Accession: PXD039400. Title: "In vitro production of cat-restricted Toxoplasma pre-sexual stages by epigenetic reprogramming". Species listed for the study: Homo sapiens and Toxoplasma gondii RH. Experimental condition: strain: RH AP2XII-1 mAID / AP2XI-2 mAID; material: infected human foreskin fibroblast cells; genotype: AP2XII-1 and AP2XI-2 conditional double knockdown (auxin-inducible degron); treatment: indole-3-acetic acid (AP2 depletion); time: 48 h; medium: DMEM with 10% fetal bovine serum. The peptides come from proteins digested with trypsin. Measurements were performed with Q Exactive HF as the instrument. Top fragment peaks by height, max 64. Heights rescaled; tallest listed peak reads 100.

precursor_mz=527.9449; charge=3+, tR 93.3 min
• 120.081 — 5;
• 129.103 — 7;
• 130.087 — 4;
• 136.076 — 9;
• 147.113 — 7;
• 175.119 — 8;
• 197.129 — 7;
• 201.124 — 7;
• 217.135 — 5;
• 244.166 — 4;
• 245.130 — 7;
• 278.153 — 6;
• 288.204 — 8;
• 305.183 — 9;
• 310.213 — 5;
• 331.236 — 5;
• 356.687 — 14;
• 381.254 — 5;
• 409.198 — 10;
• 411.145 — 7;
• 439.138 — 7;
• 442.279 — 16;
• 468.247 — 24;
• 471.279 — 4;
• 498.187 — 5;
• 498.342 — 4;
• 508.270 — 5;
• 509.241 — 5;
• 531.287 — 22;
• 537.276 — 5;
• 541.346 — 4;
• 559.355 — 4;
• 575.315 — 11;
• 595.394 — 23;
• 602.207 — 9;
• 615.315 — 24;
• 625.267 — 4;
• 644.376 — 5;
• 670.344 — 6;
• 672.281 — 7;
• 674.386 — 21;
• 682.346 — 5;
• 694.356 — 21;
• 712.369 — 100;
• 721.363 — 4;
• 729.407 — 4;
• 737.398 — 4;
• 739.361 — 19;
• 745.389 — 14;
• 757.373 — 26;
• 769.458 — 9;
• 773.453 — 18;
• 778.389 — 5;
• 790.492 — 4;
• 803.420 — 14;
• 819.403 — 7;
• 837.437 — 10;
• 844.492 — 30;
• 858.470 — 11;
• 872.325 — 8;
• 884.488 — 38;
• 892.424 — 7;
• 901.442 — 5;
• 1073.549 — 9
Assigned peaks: y(1) +K (147.113), y(3) +TG (305.183), y(4) +Y (468.247), y(5) +F (615.315), y(6) +P (712.369), y(6)++ (356.687), b(6) (670.344), b(7) +S (757.373), y(1)-H2O (129.103), y(1)-NH3 (130.087), y(6)-H2O (694.356), b(7)-H2O (739.361), int. PFYT (509.241), imm F (120.081), imm Y (136.076)
Call: IKDPSESLPFYTGK (confident, 99%)
Elemental formula: C73H112N16O23 | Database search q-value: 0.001 | Protein match: Lactoylglutathione lyase (BN1205_003380, B6KH64)